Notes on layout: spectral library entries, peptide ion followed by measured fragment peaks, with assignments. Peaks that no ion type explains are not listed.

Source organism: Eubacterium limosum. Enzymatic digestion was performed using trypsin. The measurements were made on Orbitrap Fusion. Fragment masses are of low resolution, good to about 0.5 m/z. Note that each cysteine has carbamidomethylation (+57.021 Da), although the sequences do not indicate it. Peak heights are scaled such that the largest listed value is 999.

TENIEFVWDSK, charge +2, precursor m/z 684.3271
(231.14, 276) b2,(234.31, 177) y2,(345.22, 280) b3,(349.27, 307) y3,(430.28, 236) a4,(440.37, 47) b4-18,(458.30, 387) b4,(535.26, 743) y4,(536.23, 217) y4 isotope,(569.64, 120) y9^2,
(587.36, 284) b5,(588.30, 109) b5 isotope,(634.40, 454) y5,(635.34, 96) y5 isotope,(675.52, 621) parent-18^2,(716.38, 100) b6-18,(734.46, 149) b6,(781.50, 572) y6,(782.48, 237) y6 isotope,(816.39, 178) b7-17,
(817.49, 59) b7-17 isotope,(833.45, 318) b7,(834.62, 138) b7 isotope,(910.47, 985) y7,(911.33, 470) y7 isotope,(1001.55, 54) b8-18,(1019.58, 130) b8,(1023.71, 257) y8,(1024.57, 84) y8 isotope,(1134.65, 169) b9,
(1135.57, 67) b9 isotope,(1137.63, 999) y9,(1138.73, 575) y9 isotope
Estimated confidence: almost certain

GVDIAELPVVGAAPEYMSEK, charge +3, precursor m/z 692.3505
(272.16, 31) b3,(357.30, 45) a4,(363.27, 29) y3,(385.29, 74) b4,(442.46, 570) y7^2,(456.34, 124) b5,(457.33, 24) b5 isotope,(477.78, 111) y8^2,(497.48, 51) b10^2,(526.03, 65) b11^2,
(542.01, 103) y10^2,(561.56, 500) b12^2,(585.33, 239) b6,(586.29, 63) b6 isotope,(591.45, 79) y11^2,(597.01, 807) b13^2,(657.36, 25) y5,(698.45, 68) b7,(699.49, 27) b7 isotope,(746.11, 394) y14^2,
(810.63, 194) y15^2,(846.16, 313) y16^2,(883.44, 999) y7,(884.44, 361) y7 isotope,(894.64, 61) b9,(954.49, 119) y8,(955.55, 46) y8 isotope,(960.14, 70) y18^2,(993.63, 70) b10,(994.70, 39) b10 isotope,
(1025.59, 25) y9,(1050.57, 42) b11,(1082.60, 75) y10,(1083.50, 47) y10 isotope,(1121.66, 71) b12,(1122.76, 27) b12 isotope,(1181.61, 33) y11,(1192.73, 149) b13,(1193.74, 72) b13 isotope
Estimated confidence: almost certain

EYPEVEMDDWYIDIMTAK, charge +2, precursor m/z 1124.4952
(450.38, 48) y4,(501.16, 40) b4-18,(563.30, 37) y5,(618.30, 62) b5,(678.42, 122) y6,(679.22, 47) y6 isotope,(747.43, 27) b6,(791.42, 50) y7,(878.36, 33) b7,(954.48, 115) y8,
(955.65, 57) y8 isotope,(969.63, 88) y16-18^2,(978.68, 999) y16^2,(993.47, 25) b8,(1090.53, 52) b9-18,(1140.60, 80) y9,(1255.65, 91) y10,(1256.62, 79) y10 isotope,(1276.51, 41) b10-18,(1277.47, 32) b10-18 isotope,
(1294.55, 39) b10,(1370.65, 192) y11,(1371.69, 117) y11 isotope,(1439.63, 49) b11-18,(1440.54, 52) b11-17,(1457.68, 45) b11,(1501.70, 216) y12,(1502.75, 120) y12 isotope,(1552.62, 35) b12-18,(1553.54, 29) b12-18 isotope,
(1630.79, 273) y13,(1631.80, 186) y13 isotope,(1685.81, 27) b13,(1729.89, 55) y14,(1730.81, 34) y14 isotope,(1956.01, 30) y16
Estimated confidence: almost certain